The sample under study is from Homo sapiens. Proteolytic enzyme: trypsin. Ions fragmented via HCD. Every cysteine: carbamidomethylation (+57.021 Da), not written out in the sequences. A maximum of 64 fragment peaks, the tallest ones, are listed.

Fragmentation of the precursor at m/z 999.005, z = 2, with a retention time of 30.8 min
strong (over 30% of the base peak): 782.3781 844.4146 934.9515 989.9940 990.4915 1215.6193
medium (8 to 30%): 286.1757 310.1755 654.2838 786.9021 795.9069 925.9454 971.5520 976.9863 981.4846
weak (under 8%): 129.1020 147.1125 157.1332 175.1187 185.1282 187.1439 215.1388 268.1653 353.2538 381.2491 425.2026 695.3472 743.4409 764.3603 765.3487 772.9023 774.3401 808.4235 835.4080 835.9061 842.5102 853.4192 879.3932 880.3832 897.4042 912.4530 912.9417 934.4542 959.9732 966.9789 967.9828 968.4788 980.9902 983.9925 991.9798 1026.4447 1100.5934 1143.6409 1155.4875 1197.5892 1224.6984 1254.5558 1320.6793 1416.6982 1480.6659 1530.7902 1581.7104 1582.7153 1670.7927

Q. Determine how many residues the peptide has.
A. 17 residues in total.

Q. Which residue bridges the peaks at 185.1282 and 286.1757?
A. The residue matching the gap of 101.0475 is threonine (T), residue mass 101.0477.

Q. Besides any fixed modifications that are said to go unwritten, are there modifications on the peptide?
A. No modification to report.

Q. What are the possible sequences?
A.
1. LATLTSRVEEDSNRDYK [99%]

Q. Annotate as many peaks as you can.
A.
ion	m/z
y1-18	129.10
y1	147.11
a2	157.13
b2	185.13
internal TL-28	187.14
internal TL	215.14
b3-18	268.17
b3	286.18
y2	310.18
b4-18	381.25
y3	425.20
y5	695.35
b7	743.44
y6-18	764.36
y6-17	765.35
y6	782.38
b14(2+)	786.90
b15-18(2+)	835.41
b15-17(2+)	835.91
b8	842.51
b15(2+)	844.41
y7-18	879.39
y7-17	880.38
y7	897.40
b16(2+)	925.95
b9	971.55
parent-18(2+)	989.99
parent-17(2+)	990.49
y8	1026.44
b10	1100.59
y9	1155.49
b11	1215.62
y10	1254.56
b13	1416.70
y12-17	1480.67
y13-17	1581.71
y13-17 isotope	1582.72
b15-17	1670.79

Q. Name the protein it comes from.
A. Protein phosphatase 1 regulatory subunit 12B (PPP1R12B, O60237), residues 867 to 883.

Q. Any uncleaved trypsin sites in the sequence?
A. The chain stayed uncut after R7 and R14, which makes 2.

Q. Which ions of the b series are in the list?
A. b2, b3, b7, b8, b9, b10, b11, b13, b14, b15 and b16.

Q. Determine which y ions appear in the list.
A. y1, y2, y3, y5, y6, y7, y8, y9 and y10.